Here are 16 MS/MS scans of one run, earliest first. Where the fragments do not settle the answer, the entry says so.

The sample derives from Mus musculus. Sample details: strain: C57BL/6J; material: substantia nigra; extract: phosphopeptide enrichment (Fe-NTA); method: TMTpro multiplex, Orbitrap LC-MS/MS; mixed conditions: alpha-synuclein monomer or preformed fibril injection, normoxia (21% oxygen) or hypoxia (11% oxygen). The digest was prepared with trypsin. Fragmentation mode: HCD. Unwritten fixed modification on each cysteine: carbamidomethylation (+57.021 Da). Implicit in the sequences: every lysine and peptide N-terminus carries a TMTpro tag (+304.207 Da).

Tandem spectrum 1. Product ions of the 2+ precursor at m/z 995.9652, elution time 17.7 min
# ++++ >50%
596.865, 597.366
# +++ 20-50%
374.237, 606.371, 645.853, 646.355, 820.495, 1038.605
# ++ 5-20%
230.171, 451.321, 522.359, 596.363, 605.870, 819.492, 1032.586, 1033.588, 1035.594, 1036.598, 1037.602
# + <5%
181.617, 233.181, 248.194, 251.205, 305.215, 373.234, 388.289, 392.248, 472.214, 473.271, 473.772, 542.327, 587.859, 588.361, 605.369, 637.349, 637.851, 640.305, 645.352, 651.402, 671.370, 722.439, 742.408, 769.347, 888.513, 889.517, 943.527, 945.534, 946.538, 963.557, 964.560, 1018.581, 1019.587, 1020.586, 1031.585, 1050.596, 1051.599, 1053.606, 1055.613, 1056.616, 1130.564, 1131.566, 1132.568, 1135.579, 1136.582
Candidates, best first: not identified

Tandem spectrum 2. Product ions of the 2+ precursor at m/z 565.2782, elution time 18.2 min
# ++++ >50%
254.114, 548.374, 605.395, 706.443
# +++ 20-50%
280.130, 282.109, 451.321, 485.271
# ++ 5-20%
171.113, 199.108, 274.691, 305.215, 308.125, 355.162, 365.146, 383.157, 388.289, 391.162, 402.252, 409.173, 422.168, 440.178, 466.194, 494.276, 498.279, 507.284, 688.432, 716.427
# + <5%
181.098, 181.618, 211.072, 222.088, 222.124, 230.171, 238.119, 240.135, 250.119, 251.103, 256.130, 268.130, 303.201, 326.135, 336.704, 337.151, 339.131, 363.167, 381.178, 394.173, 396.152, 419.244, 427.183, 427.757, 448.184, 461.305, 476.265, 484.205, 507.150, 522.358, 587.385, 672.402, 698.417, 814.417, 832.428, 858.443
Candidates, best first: none found

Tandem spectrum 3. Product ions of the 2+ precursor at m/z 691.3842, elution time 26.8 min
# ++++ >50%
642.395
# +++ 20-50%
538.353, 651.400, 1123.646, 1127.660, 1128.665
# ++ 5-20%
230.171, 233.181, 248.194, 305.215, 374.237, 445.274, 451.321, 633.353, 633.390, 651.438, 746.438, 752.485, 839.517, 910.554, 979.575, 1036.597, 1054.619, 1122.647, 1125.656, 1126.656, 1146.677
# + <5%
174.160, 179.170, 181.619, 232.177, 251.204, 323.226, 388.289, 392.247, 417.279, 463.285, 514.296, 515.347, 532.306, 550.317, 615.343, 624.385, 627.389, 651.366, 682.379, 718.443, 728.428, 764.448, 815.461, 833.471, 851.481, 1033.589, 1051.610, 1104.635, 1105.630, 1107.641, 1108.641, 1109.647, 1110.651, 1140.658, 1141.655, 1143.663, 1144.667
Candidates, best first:
* S(ph)ASTISK, 95%
* SAS(ph)TISK, 5%
Molecular formula: C44[13C]14H103N10[15N]4O21P | Precursor error: +2.0 ppm | Explained intensity: 40% | Residues the ladder does not order: none
Interpreted peaks (best match):
305.215,cleaved tag
445.274,b(2)-98
451.321,y(1)
532.306,b(3)-98
538.353,y(2)
633.353,b(4)-98
642.395,prec-98^2
651.438,y(3)
682.379,prec-18^2
746.438,b(5)-98
752.485,y(4)
833.471,b(6)-98
839.517,y(5)
910.554,y(6)

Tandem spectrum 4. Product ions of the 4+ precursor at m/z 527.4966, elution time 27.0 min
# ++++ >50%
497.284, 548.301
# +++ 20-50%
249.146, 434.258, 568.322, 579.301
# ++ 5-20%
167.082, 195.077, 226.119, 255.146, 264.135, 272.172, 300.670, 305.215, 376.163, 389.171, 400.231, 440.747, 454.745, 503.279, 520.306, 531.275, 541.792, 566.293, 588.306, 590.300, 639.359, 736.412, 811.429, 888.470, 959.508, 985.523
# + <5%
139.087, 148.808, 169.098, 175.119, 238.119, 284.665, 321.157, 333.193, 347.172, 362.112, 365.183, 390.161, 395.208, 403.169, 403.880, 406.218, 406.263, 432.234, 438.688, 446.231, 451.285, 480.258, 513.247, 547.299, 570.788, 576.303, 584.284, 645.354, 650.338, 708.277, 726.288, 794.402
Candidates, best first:
* ENPPS(ph)PPTS(ph)PAAPQPR, 85%
* ENPPS(ph)PPT(ph)SPAAPQPR, 15%
Molecular formula: C79[13C]7H138N22[15N]2O33P2 | Precursor error: +3.0 ppm | Explained intensity: 61% | Residues the ladder does not order: P4-S9
Interpreted peaks (best match):
169.098,int PA
175.119,y(1)
226.119,int PQ
249.146,y(4)^2
255.146,y(2)-17
272.172,y(2)
284.665,y(5)^2
305.215,cleaved tag
362.112,int PPS(ph)
400.231,y(3)
406.263,a(1)
434.258,b(1)
480.258,y(4)-17
497.284,y(4)
520.306,a(2)
531.275,b(2)-17
548.301,b(2)
568.322,y(5)
639.359,y(6)
645.354,b(3)
736.412,y(7)
811.429,b(5)-98

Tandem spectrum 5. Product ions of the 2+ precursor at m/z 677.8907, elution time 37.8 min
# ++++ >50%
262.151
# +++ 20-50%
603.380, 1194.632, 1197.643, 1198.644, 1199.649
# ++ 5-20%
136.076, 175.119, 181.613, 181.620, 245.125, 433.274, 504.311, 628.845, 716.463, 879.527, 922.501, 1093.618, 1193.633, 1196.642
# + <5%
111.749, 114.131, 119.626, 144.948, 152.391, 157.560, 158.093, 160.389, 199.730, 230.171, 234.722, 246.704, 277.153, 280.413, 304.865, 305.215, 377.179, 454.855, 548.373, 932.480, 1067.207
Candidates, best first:
* QAVLYVDSR, 95%
Molecular formula: C54[13C]7H100N14[15N]2O18 | Precursor error: +6.7 ppm | Explained intensity: 51% | Residues the ladder does not order: none
Interpreted peaks:
136.076,imm. Y
158.093,y(1)-17
175.119,y(1)
245.125,y(2)-17
262.151,y(2)
277.153,int LY
305.215,cleaved tag
377.179,y(3)
433.274,b(1)
504.311,b(2)
603.380,b(3)
716.463,b(4)
879.527,b(5)
922.501,y(8)
1093.618,b(7)

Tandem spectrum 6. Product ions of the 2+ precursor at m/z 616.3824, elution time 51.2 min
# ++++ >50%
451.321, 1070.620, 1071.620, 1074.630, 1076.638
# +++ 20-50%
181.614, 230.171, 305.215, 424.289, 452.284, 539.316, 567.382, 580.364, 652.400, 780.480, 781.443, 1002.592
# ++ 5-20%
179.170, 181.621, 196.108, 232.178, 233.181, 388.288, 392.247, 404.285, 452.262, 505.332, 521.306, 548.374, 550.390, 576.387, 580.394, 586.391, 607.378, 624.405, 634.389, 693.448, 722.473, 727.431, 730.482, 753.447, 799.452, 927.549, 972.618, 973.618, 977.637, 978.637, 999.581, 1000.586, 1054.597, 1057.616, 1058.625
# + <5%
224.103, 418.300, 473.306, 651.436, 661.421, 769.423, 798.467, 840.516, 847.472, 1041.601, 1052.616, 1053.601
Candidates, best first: unassigned

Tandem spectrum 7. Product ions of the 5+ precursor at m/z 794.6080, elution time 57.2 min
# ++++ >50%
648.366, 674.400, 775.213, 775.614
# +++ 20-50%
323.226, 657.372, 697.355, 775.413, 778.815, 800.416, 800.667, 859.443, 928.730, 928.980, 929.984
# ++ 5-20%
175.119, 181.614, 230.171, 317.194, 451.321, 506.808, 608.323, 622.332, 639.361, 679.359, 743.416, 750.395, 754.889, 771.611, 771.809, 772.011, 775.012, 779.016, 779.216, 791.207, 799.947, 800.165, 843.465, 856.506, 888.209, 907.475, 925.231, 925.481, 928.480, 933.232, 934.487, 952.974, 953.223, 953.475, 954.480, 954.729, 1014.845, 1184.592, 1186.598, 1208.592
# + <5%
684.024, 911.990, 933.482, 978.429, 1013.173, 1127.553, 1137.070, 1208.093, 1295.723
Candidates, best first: none found

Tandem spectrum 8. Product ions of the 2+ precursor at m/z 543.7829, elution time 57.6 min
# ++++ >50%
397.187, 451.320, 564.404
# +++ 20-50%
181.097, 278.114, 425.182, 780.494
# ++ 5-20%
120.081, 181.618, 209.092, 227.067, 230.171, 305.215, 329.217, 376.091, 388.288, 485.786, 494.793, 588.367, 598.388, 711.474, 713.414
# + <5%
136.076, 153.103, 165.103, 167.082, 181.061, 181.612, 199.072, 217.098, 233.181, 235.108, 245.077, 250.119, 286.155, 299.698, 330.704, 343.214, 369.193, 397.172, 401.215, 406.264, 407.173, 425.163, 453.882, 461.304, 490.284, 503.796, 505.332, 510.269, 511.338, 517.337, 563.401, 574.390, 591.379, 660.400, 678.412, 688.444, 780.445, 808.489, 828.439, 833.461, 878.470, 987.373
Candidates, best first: unidentified

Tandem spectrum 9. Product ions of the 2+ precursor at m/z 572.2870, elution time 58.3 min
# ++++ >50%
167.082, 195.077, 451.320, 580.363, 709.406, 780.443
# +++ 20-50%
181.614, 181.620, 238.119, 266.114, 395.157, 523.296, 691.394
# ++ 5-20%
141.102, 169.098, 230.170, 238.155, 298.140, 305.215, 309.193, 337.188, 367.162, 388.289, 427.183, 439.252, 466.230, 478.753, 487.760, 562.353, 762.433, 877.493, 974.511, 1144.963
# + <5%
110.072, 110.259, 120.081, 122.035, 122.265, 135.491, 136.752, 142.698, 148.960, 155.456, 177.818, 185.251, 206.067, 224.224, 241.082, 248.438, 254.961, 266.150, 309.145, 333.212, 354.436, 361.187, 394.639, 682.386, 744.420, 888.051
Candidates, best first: unassigned

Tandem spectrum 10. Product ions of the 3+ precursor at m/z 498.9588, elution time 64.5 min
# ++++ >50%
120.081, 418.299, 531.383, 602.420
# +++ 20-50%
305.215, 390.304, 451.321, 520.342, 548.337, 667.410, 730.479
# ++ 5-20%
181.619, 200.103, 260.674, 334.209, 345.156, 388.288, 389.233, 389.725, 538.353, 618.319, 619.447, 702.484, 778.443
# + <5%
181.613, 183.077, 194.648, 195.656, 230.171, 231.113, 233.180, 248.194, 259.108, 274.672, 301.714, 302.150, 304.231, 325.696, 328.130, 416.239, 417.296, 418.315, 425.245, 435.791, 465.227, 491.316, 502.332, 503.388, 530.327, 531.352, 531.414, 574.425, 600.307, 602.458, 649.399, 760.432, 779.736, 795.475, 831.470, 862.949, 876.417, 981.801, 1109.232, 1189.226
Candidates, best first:
* IIAQFS(ph)K, 95%
Molecular formula: C54[13C]14H114N11[15N]4O19P | Precursor error: +2.8 ppm | Explained intensity: 73% | Residues the ladder does not order: none
Interpreted peaks:
120.081,imm. F
200.103,int AQ
260.674,y(2)-98^2
305.215,cleaved tag
334.209,y(3)-98^2
390.304,a(1)
418.299,b(1)
451.321,y(1)
503.388,a(2)
520.342,y(2)-98
531.383,b(2)
574.425,a(3)
600.307,y(2)-18
602.420,b(3)
618.319,y(2)
667.410,y(3)-98
702.484,a(4)
730.479,b(4)
795.475,y(4)-98
876.417,y(4)-17

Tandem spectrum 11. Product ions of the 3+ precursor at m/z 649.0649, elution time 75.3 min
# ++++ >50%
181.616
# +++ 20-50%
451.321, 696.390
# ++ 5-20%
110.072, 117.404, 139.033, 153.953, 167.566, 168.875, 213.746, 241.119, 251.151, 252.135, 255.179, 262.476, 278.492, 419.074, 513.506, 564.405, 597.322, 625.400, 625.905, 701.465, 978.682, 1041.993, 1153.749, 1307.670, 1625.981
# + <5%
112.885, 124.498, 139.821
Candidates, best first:
* YEVPPGALLHLK, 90%
Molecular formula: C80[13C]14H151N17[15N]4O22 | Precursor error: +1.8 ppm | Explained intensity: 41% | Residues the ladder does not order: Y1-E2, P4-L9
Interpreted peaks:
110.072,imm. H
252.135,int PPG
451.321,y(1)
564.405,y(2)
597.322,b(2)
625.400,y(9)^2
625.905,y(9)^2+i
696.390,b(3)
701.465,y(3)

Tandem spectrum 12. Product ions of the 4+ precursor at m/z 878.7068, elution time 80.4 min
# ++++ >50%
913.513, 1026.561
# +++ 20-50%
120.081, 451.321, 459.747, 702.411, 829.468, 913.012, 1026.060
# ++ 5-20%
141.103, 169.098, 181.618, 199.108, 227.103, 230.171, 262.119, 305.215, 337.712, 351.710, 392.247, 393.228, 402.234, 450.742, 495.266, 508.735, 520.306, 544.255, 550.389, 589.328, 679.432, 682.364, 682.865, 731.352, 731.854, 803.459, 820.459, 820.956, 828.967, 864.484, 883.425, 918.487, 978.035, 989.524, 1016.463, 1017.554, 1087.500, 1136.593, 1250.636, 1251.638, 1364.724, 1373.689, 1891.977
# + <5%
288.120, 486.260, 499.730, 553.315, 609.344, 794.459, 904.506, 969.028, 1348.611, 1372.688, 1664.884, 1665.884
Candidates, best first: no confident match

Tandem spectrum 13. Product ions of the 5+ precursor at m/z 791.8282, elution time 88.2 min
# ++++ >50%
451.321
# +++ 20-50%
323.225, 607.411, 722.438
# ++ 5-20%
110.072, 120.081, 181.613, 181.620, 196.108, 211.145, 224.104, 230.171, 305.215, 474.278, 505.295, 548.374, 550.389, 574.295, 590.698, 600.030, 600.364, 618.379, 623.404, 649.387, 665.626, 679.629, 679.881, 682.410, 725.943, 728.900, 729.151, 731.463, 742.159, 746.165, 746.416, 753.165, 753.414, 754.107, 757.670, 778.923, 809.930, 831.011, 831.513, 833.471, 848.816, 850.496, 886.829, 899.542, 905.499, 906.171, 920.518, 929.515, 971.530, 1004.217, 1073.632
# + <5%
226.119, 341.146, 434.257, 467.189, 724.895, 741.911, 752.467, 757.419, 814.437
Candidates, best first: unassigned

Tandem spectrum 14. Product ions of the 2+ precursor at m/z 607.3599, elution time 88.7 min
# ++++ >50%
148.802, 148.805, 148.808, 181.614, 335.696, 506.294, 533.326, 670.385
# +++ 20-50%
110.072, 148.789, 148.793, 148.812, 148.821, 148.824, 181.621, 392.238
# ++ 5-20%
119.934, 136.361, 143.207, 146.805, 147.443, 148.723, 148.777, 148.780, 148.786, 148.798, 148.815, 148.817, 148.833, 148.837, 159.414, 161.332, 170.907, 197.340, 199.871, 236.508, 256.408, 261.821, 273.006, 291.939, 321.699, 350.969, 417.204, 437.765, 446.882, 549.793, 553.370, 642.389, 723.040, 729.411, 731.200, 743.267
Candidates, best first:
* IDHILDAL, 30%
Interpreted peaks:
110.072,imm. H
392.238,b(4)^2
506.294,b(6)^2
533.326,b(2)
642.389,a(3)
670.385,b(3)

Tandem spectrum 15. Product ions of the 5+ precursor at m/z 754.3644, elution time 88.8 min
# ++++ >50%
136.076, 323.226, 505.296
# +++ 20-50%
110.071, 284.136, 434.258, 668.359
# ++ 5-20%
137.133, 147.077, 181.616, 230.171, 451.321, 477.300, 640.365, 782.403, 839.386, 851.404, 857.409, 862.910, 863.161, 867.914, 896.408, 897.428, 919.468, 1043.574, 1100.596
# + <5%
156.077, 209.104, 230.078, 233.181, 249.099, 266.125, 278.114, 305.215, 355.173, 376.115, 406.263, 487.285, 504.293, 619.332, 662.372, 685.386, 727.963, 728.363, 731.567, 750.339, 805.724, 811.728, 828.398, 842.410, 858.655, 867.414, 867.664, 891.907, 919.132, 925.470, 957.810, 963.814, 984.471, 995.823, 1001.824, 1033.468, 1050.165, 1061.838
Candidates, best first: unknown

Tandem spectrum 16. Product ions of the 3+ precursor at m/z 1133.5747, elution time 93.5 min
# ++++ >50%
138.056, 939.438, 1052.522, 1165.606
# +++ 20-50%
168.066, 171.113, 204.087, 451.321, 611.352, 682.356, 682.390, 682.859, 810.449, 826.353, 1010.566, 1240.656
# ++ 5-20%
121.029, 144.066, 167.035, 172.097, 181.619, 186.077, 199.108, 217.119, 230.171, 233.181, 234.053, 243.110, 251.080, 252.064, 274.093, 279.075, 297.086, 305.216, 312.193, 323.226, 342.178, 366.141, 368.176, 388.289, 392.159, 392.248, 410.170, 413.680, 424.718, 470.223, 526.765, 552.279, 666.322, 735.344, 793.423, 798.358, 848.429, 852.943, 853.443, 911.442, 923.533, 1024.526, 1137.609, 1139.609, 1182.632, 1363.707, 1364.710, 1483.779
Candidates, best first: unassigned